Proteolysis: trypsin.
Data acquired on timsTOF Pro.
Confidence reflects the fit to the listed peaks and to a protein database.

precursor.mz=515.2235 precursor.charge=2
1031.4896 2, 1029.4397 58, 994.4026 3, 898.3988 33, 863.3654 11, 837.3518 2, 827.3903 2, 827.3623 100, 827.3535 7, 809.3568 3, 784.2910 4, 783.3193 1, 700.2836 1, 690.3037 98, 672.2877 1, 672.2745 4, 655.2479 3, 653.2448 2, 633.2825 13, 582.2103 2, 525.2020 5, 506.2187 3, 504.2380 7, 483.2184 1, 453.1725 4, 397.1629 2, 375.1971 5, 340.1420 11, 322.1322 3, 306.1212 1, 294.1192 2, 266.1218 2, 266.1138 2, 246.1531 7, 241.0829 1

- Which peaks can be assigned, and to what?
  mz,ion
246.1531,y2 +AR
375.1971,y3 +E
504.2380,y4 +E
633.2825,y5 +E
690.3037,y6 +G
827.3623,y7 +H
898.3988,y8 +A
340.1420,b3 +MAH
397.1629,b4 +G
655.2479,b6 +EE
784.2910,b7 +E
672.2877,y6-18
809.3568,y7-18
322.1322,b3-18
506.2187,parent-18(2+)
1029.4397,parent
266.1218,AHG internal
453.1725,HGEE internal

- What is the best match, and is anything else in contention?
  MAHGEEEAR (0.99)

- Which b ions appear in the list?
  b3, b4, b6 and b7.

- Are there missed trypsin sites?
  None were missed.

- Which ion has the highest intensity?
  The identity of the m/z 827.3623 peak is y7: the last 7 residues (HGEEEAR), charge 1+.

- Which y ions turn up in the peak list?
  y2, y3, y4, y5, y6, y7 and y8.